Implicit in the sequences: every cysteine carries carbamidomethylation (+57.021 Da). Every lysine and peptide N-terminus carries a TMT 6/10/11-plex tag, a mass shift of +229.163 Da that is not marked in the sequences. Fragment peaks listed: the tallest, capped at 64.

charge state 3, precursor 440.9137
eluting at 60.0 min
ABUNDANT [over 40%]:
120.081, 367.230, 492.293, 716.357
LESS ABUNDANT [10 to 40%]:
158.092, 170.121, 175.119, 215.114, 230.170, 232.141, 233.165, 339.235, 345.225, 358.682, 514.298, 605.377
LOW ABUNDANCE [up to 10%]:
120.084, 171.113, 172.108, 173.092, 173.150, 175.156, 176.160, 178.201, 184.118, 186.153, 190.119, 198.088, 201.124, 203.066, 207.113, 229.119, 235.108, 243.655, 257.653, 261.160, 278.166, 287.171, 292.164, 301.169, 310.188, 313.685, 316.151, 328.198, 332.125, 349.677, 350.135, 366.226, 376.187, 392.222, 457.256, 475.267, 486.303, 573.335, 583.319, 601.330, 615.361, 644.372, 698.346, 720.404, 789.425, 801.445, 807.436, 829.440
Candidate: HFSDIFLGR
Est. probability: 0.99
Modifications: only the fixed ones | Molecular formula: C59[13C]4H94N15[15N]O15 | Monoisotopic mass: 1319.7189 Da | Backbone bonds with an ion: 8 of 8 | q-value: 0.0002 | From protein: ADP-ribosyl cyclase/cyclic ADP-ribose hydrolase 1 (Cd38, P56528) | Organism: Mus musculus | Neutral mass: 1319.719 Da
Matched peaks: {"175.119": "y(1)", "232.141": "y(2)", "345.225": "y(3)", "492.293": "y(4)", "605.377": "y(5)", "720.404": "y(6)", "807.436": "y(7)", "367.230": "b(1)", "184.118": "b(1)++", "514.298": "b(2)", "257.653": "b(2)++", "601.330": "b(3)", "301.169": "b(3)++", "716.357": "b(4)", "358.682": "b(4)++", "829.440": "b(5)", "158.092": "y(1)-NH3", "215.114": "y(2)-NH3", "328.198": "y(3)-NH3", "475.267": "y(4)-NH3", "789.425": "y(7)-H2O", "583.319": "b(3)-H2O", "292.164": "b(3)-H2O++", "698.346": "b(4)-H2O", "349.677": "b(4)-H2O++", "339.235": "a(1)", "486.303": "a(2)", "573.335": "a(3)", "801.445": "a(5)", "171.113": "internal LG", "201.124": "internal DI-CO", "203.066": "internal SD", "207.113": "internal FS-CO", "229.119": "internal DI", "233.165": "internal IF-CO", "235.108": "internal FS", "261.160": "internal IF", "316.151": "internal SDI", "332.125": "internal FSD-H2O", "350.135": "internal FSD", "376.187": "internal DIF", "120.081": "F immonium", "230.170": "whole tag"}

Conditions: Organism: Mus musculus. The sample: run type: fraction series; material: liver; genotype: Hlcs floxed; time: 24 h fasted; tmt mix: eGFP-injected control and iCre-injected Hlcs liver knockout; fraction: 11. Digestion: trypsin. The mass spectrometer used was Orbitrap Fusion Lumos, with HCD as the fragmentation method.